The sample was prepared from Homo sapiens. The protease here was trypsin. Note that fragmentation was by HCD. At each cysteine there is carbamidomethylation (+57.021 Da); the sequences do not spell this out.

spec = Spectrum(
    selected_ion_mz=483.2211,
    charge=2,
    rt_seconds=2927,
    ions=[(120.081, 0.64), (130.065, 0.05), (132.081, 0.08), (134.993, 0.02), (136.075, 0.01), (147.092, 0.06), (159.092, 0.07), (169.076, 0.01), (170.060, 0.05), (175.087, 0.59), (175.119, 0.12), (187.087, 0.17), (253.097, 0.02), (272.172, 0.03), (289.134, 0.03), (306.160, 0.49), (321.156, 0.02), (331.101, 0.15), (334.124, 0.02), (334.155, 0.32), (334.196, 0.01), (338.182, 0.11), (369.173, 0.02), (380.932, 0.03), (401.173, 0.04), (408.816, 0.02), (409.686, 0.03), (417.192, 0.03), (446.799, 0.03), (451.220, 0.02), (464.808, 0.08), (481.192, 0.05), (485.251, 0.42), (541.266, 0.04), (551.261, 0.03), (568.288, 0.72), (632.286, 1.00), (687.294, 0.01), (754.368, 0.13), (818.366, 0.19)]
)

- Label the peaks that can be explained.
  y(1) = 175.119, y(2) = 338.182, y(3) = 485.251, y(4) = 632.286, y(5) = 818.366, y(5)++ = 409.686, b(2) = 334.155, b(3) = 481.192, y(2)-NH3 = 321.156, y(4)-CH4SO = 568.288, y(5)-CH4SO = 754.368, y(5)-NH3++ = 401.173, b(3)-CH4SO = 417.192, a(2) = 306.160, p-CH4SO++ = 451.220, int. WM[Oxidation] = 334.124, imm(F) = 120.081, imm(Y) = 136.075, imm(W) = 159.092

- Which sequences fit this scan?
  1. FWM[Oxidation]FYR: very strong